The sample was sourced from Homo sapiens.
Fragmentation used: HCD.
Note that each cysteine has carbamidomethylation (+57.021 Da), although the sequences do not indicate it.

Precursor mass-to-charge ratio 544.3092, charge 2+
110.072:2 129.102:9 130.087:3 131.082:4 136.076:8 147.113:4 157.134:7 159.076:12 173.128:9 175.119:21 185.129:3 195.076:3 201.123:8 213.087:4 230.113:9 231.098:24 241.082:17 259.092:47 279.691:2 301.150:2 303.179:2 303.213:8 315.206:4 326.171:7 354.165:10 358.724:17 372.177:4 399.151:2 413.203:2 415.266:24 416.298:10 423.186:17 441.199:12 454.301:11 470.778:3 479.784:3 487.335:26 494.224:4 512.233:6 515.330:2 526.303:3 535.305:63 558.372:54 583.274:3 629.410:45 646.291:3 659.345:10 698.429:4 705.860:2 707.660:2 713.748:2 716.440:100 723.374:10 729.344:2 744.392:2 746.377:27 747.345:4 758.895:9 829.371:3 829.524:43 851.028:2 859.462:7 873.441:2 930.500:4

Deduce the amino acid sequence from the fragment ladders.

The precursor, m/z 544.3092 with charge state 2+, has neutral mass 1086.604 Da.

y series, C-terminal end first, starting from the mass of water plus a proton (19.018):
y1 175.119: +156.101 = R
y2 303.213: +128.094 = K
y3 416.298: +113.085 = L/I
y4 487.335: +71.037 = A
y5 558.372: +71.037 = A
y6 629.410: +71.038 = A
y7 716.440: +87.030 = S
y8 829.524: +113.084 = L/I
Gap between the last y ion and the whole peptide (MH+): 258.09 = possibly E + E

With a proton (1.007) as the starting point, the b ladder from the N-terminus reads:
b2 259.092: +258.085 = possibly E + E
b3 372.177: +113.085 = L/I

That gives [gap 258.085]LSAAALKR; these steps do not settle the rest. L = Leu or Ile.

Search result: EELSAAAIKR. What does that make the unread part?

EE accounts for the 258.085 gap (calc. 258.085).
Total: 1086.603 Da calculated, 1086.604 Da from the precursor.

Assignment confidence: 99%
Ions assigned: y1 at 175.119; y2 at 303.213; y3 at 416.298; y4 at 487.335; y5 at 558.372; y5 2+ at 279.691; y6 at 629.410; y6 2+ at 315.206; y7 at 716.440; y7 2+ at 358.724; y8 at 829.524; y8 2+ at 415.266; y9 2+ at 479.784; b2 at 259.092; b3 at 372.177; y7-H2O at 698.429; y9-H2O 2+ at 470.778; b2-H2O at 241.082; b3-H2O at 354.165; b4-H2O at 441.199; b5-H2O at 512.233; b6-H2O at 583.274; a2 at 231.098; parent-H2O 2+ at 535.305; internal SA-CO at 131.082; internal AI-CO at 157.134; internal SA at 159.076; internal LS-CO at 173.128; internal AI at 185.129; internal LS at 201.123; internal SAA at 230.113; internal SAAA at 301.150